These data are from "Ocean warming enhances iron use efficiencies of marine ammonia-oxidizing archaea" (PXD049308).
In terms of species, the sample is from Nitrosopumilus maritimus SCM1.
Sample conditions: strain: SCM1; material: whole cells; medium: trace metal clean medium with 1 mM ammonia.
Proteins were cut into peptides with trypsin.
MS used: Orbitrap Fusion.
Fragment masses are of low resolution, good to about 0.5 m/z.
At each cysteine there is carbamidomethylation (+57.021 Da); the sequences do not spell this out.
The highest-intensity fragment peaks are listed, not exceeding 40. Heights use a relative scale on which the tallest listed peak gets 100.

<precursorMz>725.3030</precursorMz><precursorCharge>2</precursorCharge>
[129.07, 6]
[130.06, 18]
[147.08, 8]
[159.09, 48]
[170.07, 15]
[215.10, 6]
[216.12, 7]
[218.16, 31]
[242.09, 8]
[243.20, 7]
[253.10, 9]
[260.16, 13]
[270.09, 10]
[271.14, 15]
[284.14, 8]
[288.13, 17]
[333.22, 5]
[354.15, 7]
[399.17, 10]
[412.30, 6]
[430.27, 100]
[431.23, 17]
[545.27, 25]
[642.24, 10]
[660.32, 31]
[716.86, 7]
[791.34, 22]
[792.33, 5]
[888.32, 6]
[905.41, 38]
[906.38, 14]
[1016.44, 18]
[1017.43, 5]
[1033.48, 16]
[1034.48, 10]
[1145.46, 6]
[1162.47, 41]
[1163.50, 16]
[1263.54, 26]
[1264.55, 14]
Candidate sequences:
1. WTEQNMDDPDAK, 99%
Modifications: none
Elemental formula: C60H88N16O24S
Calculated mass: 1448.5878 Da
Mass error: +2.5 ppm
Bond coverage: 10 of 11
Protein: 4Fe-4S ferredoxin iron-sulfur binding domain protein (Nmar_0443, A9A5E0)
Location: 70-81
Measured neutral mass: 1448.591 Da
Stretches of unproven order: none
Matched peaks:
ion	m/z
y1+	147.08
y2+	218.16
y3+	333.22
y4+	430.27
y6+	660.32
y7+	791.34
y8+	905.41
y9+	1033.48
y10+	1162.47
y11+	1263.54
b2+	288.13
y1-H2O+	129.07
y1-NH3+	130.06
y4-H2O+	412.30
y9-NH3+	1016.44
y10-NH3+	1145.46
b2-H2O+	270.09
b2-NH3+	271.14
b3-H2O+	399.17
b5-NH3+	642.24
a2+	260.16
b4+ or y5+	545.27
y4+ M+1	431.23
y7+ M+1	792.33
y8+ M+1	906.38
y9-NH3+ M+1	1017.43
y9+ M+1	1034.48
y10+ M+1	1163.50
y11+ M+1	1264.55